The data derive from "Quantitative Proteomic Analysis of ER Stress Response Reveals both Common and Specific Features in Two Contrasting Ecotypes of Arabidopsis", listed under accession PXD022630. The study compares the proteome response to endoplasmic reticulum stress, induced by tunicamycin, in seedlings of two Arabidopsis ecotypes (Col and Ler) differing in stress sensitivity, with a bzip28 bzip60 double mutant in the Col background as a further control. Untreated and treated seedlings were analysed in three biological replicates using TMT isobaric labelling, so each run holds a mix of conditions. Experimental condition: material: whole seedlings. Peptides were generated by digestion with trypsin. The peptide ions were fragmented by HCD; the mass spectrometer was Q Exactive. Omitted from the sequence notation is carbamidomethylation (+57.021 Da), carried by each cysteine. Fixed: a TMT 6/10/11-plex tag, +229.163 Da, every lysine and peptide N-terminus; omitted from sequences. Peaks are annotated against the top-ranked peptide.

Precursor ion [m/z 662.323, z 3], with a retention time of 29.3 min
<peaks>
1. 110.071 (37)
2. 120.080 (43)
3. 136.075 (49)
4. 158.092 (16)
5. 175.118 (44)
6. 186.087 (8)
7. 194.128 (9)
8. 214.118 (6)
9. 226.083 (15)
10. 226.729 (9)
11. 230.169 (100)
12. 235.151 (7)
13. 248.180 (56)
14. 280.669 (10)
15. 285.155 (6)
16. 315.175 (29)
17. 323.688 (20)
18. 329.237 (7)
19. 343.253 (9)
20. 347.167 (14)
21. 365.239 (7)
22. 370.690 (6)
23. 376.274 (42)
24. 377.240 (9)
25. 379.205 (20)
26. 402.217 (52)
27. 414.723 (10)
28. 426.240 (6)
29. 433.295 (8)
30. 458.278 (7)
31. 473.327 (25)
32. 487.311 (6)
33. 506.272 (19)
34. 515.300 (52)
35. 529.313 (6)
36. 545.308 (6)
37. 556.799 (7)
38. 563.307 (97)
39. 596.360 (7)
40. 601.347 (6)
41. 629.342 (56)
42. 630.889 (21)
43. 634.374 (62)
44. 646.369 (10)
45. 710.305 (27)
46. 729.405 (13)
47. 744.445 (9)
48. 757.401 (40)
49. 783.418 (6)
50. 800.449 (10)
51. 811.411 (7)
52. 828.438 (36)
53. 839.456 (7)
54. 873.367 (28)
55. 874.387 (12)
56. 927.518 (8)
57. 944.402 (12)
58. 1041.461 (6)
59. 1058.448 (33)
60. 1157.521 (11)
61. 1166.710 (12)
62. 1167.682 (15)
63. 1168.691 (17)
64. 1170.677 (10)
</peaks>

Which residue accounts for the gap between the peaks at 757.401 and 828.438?
The residue mass of alanine (A) is 71.037, which matches the gap of 71.037.

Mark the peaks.
y1 +R 175.118, y3 +GD 347.167, y6 +FSE 710.305, y7 +Y 873.367, y8 +A 944.402, y9 +N 1058.448, y10 +V 1157.521, b2 +GD 402.217, b3 +L 515.300, b4 +N 629.342, b5 +Q 757.401, b6 +A 828.438, y1-17 158.092, b6-17 811.411, a3 487.311, a4 601.347, a5 729.405, a6 800.449, internal AVN 285.155, imm. F 120.080, imm. Y 136.075, tag ion 230.169

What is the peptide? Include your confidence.
GDLNQAVNAYFSEGDR
Assignment confidence: high

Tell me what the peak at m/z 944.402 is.
Ion: y8. m/z: 944.402. Corresponds to the last 8 residues (AYFSEGDR), charge 1+.

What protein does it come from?
Plant UBX domain-containing protein 8 (PUX8, F4JPR7), residues 32 to 47 (shared; other genes: 3).

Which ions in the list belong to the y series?
y1, y3, y6, y7, y8, y9 and y10.